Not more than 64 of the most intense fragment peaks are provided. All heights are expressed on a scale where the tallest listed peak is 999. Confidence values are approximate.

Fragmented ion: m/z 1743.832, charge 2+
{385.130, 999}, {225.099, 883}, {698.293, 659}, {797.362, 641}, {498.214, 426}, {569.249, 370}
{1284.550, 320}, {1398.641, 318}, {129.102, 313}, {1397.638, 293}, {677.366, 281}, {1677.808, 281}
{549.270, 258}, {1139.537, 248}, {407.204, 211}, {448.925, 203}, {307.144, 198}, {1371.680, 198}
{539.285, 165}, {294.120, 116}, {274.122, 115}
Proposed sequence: SHC[+57.0215]IAEVKEDDLPSDLPALAADFAEDKEIC[+57.0215]K (confidence 0.90)
Elemental formula: C149H236N38O54S2; Intensity explained: 90%; Backbone bonds with an ion: 13 of 30; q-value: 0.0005; Protein: Albumin (ALB, P35747); Position in protein: 310-340
Peaks accounted for: 129.10 (y_1-H2O), 225.10 (b_2), 274.12 (int. C[+57.0215]I), 307.14 (y_2), 385.13 (b_3), 498.21 (b_4), 539.29 (int. PALAAD), 549.27 (y_4), 569.25 (b_5), 677.37 (y_5), 698.29 (b_6), 797.36 (b_7), 1139.54 (y_9), 1284.55 (b_11), 1397.64 (b_12), 1398.64 (b_12 isotope), 1677.81 (y_15)

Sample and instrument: Material from Equus caballus was analysed. Recorded for this sample: material: synovial fluid; extract: native (no depletion). Peptides were produced with trypsin as the protease. Source instrument: Q Exactive.